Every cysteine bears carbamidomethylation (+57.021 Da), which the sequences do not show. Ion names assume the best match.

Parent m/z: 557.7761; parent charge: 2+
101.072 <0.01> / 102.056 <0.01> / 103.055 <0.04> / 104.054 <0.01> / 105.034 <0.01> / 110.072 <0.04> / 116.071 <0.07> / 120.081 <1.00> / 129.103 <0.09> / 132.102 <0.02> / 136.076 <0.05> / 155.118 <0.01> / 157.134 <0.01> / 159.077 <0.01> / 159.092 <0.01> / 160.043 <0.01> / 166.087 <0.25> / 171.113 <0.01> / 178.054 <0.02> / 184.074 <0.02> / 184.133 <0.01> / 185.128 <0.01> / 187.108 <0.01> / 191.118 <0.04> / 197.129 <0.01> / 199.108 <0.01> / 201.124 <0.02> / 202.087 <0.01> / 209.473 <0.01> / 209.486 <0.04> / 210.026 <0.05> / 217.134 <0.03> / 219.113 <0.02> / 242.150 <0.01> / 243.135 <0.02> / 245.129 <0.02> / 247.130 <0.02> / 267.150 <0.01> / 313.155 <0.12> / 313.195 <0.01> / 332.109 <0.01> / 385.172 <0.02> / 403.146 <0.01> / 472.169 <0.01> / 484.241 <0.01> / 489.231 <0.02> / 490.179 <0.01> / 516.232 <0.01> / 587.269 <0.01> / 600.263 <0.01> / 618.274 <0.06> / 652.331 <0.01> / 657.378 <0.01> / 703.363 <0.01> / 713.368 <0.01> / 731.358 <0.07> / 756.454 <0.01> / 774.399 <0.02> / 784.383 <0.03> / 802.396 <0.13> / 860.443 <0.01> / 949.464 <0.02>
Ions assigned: 102.06 (E immonium); 120.08 (F immonium); 157.13 (int. LA-CO); 159.08 (int. SA); 166.09 (y_1); 185.13 (int. LA); 191.12 (int. AF-CO); 199.11 (b_2-NH3); 219.11 (int. AF); 243.14 (int. EL); 313.16 (y_2); 332.11 (int. SDE); 403.15 (int. ASDE); 489.23 (b_5); 600.26 (b_6-H2O); 618.27 (b_6); 703.36 (a_7); 731.36 (b_7); 774.40 (a_8); 784.38 (b_8-H2O); 802.40 (b_8); 949.46 (b_9)
Ranking:
- KSASDELAFF (99%)
PTMs: none
Calculated mass: 1113.5342 Da
Share of listed intensity explained: 69%
Cleavages seen: 5 of 9
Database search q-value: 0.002
Observed mass: 1113.538 Da
Specificity: one end was not made by the enzyme
Order not fixed by the main ion series: K1-D5

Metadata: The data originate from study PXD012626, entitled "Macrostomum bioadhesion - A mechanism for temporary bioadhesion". Source organism: Macrostomum lignano. Conditions of this sample: strain: DV1; material: tail tissue; extract: deglycosylated. Proteins were subjected to digestion with Lys-N. MS2 spectra: HCD, acquired on Q Exactive.